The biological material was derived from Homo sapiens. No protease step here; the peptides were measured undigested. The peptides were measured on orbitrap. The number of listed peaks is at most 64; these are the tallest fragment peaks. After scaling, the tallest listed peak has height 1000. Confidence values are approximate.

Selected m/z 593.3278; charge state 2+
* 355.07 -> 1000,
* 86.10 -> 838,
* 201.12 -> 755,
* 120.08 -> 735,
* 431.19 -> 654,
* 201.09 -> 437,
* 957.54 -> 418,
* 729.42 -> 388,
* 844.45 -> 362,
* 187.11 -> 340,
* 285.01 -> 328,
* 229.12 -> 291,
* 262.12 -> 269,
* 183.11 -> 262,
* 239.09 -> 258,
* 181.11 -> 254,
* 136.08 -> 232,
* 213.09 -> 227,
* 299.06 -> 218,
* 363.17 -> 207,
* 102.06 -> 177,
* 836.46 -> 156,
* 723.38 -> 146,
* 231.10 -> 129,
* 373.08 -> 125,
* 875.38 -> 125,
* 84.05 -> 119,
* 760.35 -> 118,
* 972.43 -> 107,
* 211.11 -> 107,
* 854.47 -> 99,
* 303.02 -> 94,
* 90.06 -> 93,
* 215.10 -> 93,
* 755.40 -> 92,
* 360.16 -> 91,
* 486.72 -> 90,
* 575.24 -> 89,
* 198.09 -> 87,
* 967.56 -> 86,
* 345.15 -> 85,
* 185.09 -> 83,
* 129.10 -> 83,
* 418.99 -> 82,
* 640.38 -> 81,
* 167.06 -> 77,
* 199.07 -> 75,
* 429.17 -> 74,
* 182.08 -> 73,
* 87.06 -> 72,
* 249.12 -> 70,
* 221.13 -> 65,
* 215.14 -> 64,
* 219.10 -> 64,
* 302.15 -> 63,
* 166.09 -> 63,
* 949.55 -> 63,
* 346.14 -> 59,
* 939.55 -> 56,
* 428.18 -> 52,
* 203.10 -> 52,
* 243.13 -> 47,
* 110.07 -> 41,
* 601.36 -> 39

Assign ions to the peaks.
| m/z | ion |
|---|---|
| 90.06 | y1 +A |
| 219.10 | y2 +E |
| 601.36 | y5 +RLI |
| 729.42 | y6 +Q |
| 844.45 | y7 +D |
| 957.54 | y8 +I |
| 229.12 | b2 +EV |
| 854.47 | b7 |
| 967.56 | b8 +I |
| 201.09 | y2-H2O |
| 211.11 | b2-H2O |
| 723.38 | b6-H2O |
| 836.46 | b7-H2O |
| 949.55 | b8-H2O |
| 102.06 | a1 |
| 201.12 | a2 |
| 84.05 | imm. E-H2O |
| 86.10 | imm. L/I |

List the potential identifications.
EVIDQRLIEA
Est. probability: 99%
Also possible: none found

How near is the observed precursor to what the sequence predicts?
Calculated m/z: 593.3273; error: +0.8 ppm.